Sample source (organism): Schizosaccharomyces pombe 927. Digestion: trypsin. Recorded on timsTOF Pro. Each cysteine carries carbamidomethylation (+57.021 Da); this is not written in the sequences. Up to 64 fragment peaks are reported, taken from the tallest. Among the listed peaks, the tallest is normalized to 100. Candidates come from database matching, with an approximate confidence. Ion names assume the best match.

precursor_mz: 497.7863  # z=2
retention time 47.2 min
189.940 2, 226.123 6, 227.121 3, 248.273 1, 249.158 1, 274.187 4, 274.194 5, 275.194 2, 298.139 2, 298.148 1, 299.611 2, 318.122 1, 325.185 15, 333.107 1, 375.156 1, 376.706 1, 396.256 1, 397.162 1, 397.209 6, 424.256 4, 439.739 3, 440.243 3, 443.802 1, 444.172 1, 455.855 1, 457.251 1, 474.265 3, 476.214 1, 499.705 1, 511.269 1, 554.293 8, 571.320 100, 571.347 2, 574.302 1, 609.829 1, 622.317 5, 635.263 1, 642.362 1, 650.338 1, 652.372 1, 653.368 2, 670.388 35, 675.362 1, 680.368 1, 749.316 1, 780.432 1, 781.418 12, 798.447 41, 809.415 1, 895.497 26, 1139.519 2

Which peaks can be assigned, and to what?
- 274.187: y2 +VR
- 474.265: y4 +AE
- 571.320: y5 +P
- 670.388: y6 +V
- 798.447: y7 +Q
- 895.497: y8 +P
- 325.185: b3 +VPQ
- 424.256: b4 +V
- 554.293: y5-NH3
- 652.372: y6-H2O
- 653.368: y6-NH3
- 780.432: y7-H2O
- 781.418: y7-NH3
- 439.739: y8-NH3 2+
- 298.139: internal-PAE
- 397.209: internal-VPAE
- 622.317: internal-PQVPAE

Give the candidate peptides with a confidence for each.
VPQVPAEVR - secure

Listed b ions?
b3 and b4.

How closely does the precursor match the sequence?
The theoretical value, m/z 497.7876, yields a relative error of -2.7 ppm.